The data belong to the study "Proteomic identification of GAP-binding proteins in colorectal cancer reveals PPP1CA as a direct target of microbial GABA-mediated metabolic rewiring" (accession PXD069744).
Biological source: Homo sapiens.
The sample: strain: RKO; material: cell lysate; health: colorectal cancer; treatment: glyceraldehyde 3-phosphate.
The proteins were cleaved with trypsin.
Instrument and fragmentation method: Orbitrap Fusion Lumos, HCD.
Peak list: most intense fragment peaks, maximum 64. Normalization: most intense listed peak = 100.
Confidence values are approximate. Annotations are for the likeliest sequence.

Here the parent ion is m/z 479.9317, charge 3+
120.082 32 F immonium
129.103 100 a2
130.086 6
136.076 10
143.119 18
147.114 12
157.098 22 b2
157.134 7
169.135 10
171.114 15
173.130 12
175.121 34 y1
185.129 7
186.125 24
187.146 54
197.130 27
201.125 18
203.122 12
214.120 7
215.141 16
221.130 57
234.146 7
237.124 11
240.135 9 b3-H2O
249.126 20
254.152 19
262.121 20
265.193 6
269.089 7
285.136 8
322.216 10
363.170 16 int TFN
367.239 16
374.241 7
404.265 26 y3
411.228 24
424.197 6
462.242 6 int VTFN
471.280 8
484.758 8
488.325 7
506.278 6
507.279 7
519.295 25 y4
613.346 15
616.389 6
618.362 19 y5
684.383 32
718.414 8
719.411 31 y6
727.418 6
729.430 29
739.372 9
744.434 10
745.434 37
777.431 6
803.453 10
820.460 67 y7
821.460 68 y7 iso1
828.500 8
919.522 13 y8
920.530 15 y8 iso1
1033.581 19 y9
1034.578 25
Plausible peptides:
#1 GVTFNVTTVDTKR 99%
Formula: C62H104N18O21
Calculated mass: 1436.7623 Da
Precursor mass error: +7.6 ppm
Bonds covered: 9 of 12
Source protein: Chloride intracellular channel protein 1 (CLIC1, O00299)
Location: 38-50
Observed mass: 1436.773 Da
Order not shown by the fragments: G1-V2, T3-F4, T11-K12